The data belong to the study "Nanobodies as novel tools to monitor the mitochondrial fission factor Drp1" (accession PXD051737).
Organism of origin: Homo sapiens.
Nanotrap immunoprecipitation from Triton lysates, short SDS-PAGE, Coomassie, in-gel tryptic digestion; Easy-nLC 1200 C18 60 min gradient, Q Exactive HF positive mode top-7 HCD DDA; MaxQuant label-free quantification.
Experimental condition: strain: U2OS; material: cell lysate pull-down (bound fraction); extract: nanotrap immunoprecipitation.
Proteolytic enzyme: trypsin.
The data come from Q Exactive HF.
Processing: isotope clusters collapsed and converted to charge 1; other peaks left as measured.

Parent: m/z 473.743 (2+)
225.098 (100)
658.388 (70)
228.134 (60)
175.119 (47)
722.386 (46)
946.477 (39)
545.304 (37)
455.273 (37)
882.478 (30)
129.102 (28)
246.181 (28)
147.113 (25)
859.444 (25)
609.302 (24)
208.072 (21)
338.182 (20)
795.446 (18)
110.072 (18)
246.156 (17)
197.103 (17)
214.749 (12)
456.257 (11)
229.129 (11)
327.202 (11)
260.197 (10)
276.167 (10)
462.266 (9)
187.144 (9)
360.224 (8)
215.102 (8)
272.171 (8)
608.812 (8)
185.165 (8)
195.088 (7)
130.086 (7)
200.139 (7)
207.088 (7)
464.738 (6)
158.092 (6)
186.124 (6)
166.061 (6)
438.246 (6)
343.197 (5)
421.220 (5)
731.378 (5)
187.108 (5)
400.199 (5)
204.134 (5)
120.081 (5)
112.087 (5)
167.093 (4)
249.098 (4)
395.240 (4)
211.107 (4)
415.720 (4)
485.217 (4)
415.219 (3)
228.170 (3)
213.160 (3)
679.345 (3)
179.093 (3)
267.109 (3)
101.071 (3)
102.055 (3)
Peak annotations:
110.072: imm H
112.087: imm R-NH3
158.092: y1-NH3
175.119: y1
197.103: a2
207.088: b2-H2O
225.098: b2
338.182: b3
421.220: y7-H2O++
462.266: y4
464.738: precursor-H2O++
485.217: b4
545.304: y5-CH4SO
609.302: y5
658.388: y6-CH4SO
722.386: y6
795.446: y7-CH4SO
859.444: y7
946.477: precursor
Putative peptide: SHLM(ox)STVR
Confidence: 99%
Backbone bonds with an ion: 5 of 7
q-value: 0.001
From protein: Folliculin (FLCN, Q8NFG4)
Location: 563-570
Species: Homo sapiens
Measured neutral mass: 945.471 Da